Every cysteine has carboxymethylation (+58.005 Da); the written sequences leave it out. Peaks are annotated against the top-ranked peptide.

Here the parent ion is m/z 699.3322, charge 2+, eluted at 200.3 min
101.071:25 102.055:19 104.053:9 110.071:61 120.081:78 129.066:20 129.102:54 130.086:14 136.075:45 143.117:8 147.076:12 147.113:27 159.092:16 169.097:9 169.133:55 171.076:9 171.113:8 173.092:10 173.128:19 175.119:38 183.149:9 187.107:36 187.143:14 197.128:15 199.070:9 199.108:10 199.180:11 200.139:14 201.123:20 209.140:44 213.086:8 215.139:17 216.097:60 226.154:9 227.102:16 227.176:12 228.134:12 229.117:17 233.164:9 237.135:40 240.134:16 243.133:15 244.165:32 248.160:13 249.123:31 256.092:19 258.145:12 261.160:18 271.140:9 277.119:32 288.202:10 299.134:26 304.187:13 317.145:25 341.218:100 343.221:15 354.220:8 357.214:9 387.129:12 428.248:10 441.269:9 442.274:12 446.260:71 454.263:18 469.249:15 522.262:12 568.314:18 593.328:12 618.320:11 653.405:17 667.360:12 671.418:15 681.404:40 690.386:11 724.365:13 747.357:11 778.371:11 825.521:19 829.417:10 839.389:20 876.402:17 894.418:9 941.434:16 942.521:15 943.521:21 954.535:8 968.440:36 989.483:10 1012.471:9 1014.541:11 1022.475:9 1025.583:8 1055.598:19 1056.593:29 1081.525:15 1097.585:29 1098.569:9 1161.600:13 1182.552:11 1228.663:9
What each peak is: 102.055 (E immonium) | 104.053 (M immonium) | 120.081 (F immonium) | 129.102 (y1-H2O) | 130.086 (y1-NH3) | 147.113 (y1) | 199.070 (b2-NH3) | 216.097 (b2) | 248.160 (y2) | 299.134 (b3-H2O) | 317.145 (b3) | 428.248 (y4-H2O) | 446.260 (y4) | 593.328 (y5) | 724.365 (y6) | 839.389 (y7) | 968.440 (y8) | 1081.525 (y9)
First choice: TNTLEDMFPTTK [high]
Elemental formula: C60H96N14O22S | Theoretical neutral mass: 1396.6544 Da | Backbone bonds with an ion: 9 of 11 | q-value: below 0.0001 | Protein's organism: Callithrix jacchus | Residues the ladder does not order: T1-N2, P9-T10

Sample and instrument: Species in the dataset: Callithrix jacchus and Mus musculus. Conditions of this sample: health: normal; time: adult; extract: postsynaptic density fraction. Digestion: trypsin. Instrument used: Q Exactive HF-X. Fragmentation used: HCD.